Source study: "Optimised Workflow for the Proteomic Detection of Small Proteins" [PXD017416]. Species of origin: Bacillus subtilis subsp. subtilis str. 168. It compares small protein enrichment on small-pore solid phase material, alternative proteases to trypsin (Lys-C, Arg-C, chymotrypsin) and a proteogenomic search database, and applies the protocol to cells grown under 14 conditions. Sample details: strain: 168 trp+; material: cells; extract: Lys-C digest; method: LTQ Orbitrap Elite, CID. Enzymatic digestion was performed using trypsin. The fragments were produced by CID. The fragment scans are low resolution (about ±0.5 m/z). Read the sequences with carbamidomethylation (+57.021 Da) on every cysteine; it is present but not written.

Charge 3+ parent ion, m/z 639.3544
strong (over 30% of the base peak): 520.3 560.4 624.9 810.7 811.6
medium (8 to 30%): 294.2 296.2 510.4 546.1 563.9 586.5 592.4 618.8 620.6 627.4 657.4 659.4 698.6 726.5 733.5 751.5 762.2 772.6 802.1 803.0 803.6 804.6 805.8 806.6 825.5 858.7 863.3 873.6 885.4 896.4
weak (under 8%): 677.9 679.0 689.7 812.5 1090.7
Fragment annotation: 560.4 [y5] | 659.4 [y6] | 772.6 [y7] | 873.6 [y8] | 592.4 [y12++] | 677.9 [y13++] | 751.5 [y14++] | 802.1 [y15++] | 858.7 [y16++] | 733.5 [b6] | 679.0 [b13++] | 885.4 [b17++] | 296.2 [b3-H2O] | 620.6 [b12-H2O++] | 698.6 [b14-H2O++] | 563.9 [y11++ or b11-H2O++]
Candidate: AEITFK(+43.01)GGPVTLVGQEVK
Posterior probability: 85%
Other possibilities: other [15%]
Formula: C86H142N22O27
Precursor error: -0.1 ppm
Intensity explained: 33%
Cleavages seen: 10 of 17
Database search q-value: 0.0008
Source protein: Thiol peroxidase (tpx, P80864)
Protein's organism: Bacillus subtilis
Observed mass: 1915.041 Da